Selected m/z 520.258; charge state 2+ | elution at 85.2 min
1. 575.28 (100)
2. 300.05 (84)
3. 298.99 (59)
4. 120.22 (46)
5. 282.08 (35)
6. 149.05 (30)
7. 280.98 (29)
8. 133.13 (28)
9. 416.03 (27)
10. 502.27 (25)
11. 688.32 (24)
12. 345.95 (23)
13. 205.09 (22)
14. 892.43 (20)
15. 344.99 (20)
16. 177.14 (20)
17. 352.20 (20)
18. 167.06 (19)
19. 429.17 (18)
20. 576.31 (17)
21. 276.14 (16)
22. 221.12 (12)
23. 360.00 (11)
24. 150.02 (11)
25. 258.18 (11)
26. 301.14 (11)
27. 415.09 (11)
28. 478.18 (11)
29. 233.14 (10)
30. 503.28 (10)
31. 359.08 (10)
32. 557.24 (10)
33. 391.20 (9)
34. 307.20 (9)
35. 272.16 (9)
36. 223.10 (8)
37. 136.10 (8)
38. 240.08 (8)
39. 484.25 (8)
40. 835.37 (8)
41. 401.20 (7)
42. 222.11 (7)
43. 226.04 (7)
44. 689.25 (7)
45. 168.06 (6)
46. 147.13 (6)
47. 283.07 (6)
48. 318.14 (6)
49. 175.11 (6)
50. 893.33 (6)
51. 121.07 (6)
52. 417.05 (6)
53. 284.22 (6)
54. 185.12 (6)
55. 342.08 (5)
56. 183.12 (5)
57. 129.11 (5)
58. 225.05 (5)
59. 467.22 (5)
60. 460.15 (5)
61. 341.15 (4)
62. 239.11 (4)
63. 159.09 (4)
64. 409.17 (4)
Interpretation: FGFLPSDEK
Probability correct: 99%
Competing matches: none
PTMs: none
Theoretical neutral mass: 1038.5022 Da
Backbone bonds with an ion: 8 of 8
From protein: FAD-binding domain-containing protein (LOC101247497, A0A3Q7J492)
Location: 206-214
Neutral mass: 1038.501 Da
Stretches of unproven order: none
What each peak is:
* 129.11 = y1-18
* 147.13 = y1
* 177.14 = a2
* 205.09 = b2
* 258.18 = y2-18
* 276.14 = y2
* 352.20 = b3
* 391.20 = y3
* 460.15 = y4-18
* 478.18 = y4
* 557.24 = y5-18
* 575.28 = y5
* 576.31 = y5 iso1
* 688.32 = y6
* 689.25 = y6 iso1
* 835.37 = y7
* 892.43 = y8

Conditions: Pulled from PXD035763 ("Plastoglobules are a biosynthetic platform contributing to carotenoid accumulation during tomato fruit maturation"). The sample was obtained from Solanum lycopersicum. Sample conditions: strain: Micro-Tom; material: fruit plastoglobules. The proteins underwent trypsin digestion. Spectrometer: Orbitrap Exploris 480. Fragment m/z values are accurate only to about 0.5.